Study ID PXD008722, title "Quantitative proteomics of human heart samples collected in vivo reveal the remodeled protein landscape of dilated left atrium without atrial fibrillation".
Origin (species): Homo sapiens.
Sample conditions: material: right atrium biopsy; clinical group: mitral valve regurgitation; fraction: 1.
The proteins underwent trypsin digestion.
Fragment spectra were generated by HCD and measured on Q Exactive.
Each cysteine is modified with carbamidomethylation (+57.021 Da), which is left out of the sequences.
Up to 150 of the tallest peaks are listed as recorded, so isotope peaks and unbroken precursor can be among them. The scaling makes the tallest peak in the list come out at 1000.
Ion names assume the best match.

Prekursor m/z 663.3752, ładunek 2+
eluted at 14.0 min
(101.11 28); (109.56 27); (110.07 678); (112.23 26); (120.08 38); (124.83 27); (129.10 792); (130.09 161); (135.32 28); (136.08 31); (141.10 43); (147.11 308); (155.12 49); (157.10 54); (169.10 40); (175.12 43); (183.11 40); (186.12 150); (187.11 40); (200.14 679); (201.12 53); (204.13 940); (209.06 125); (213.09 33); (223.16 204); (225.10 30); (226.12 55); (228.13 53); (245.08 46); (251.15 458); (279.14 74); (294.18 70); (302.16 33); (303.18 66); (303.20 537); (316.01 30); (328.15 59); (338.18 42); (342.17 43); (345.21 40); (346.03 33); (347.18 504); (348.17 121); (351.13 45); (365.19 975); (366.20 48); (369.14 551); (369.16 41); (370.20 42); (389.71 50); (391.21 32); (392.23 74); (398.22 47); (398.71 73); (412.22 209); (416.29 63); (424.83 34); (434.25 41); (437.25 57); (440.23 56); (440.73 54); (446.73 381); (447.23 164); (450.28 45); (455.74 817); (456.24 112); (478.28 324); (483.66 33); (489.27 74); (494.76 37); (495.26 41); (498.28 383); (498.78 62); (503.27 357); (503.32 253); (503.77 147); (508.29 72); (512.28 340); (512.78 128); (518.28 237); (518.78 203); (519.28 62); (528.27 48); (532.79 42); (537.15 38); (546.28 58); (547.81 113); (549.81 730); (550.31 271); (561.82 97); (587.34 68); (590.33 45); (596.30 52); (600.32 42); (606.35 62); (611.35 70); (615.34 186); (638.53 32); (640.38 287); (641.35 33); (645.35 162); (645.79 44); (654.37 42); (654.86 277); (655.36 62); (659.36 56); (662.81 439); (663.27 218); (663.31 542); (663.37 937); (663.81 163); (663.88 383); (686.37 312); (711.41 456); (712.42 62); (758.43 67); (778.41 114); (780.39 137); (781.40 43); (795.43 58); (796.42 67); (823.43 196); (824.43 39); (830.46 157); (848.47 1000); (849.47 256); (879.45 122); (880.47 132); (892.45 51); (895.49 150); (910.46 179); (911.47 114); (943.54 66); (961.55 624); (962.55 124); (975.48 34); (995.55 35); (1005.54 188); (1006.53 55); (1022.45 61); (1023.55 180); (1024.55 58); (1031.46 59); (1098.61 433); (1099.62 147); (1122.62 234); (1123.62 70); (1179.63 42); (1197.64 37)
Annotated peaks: y1 +K 147.11, y2 +G 204.13, y3 +V 303.20, y4 +L 416.29, y5 +S 503.32, y6 +H 640.38, y7 +A 711.41, y8 +H 848.47, y9 +L 961.55, y10 +H 1098.61, y10(2+) 549.81, y11(2+) +I 606.35, b2 +NI 228.13, b3 +H 365.19, b4 +L 478.28, b5 +H 615.34, b6 +A 686.37, b7 +H 823.43, b7(2+) 412.22, b8 +S 910.46, b8(2+) 455.74, b9 +L 1023.55, b9(2+) 512.28, b10 +V 1122.62, b10(2+) 561.82, b11 +G 1179.63, b11(2+) 590.33, y1-18 129.10, y1-17 130.09, y2-18 186.12, y2-17 187.11, y8-18 830.46, y9-18 943.54, b3-18 347.18, b3-17 348.17, b8-18 892.45, b8-18(2+) 446.73, b9-18 1005.54, b9-18(2+) 503.27, a2 200.14, a4 450.28, a5 587.34, a7 795.43, a9 995.55, parent-18(2+) 654.37, parent-17(2+) 654.86, parent(2+) 663.37, int(VG) 157.10, int(SL-18) 183.11, int(SL) 201.12, int(IH-28) 223.16, int(HS) 225.10, int(IH) 251.15, int(HSL) 338.18, int(HSLV) 437.25, imm K 101.11, imm H 110.07, b3+i 366.20, b8-18(2+)+i 447.23, b8(2+)+i 456.24, b9-18(2+)+i 503.77, b9(2+)+i 512.78, y10(2+)+i 550.31, parent-17(2+)+i 655.36, parent(2+)+i 663.88, y7+i 712.42, b7+i 824.43, y8+i 849.47, b8+i 911.47, y9+i 962.55, b9+i 1024.55, y10+i 1099.62, b10+i 1123.62
Rank 1: NIHLHAHSLVGK - 0.99
PTMs: none; Chemical formula: C59H96N20O15; Theoretical neutral mass: 1324.7364 Da; Mass error: -0.4 ppm; Share of listed intensity explained: 74%; Bonds covered: 11 of 11; Taxon: Homo sapiens; Order not shown by the fragments: none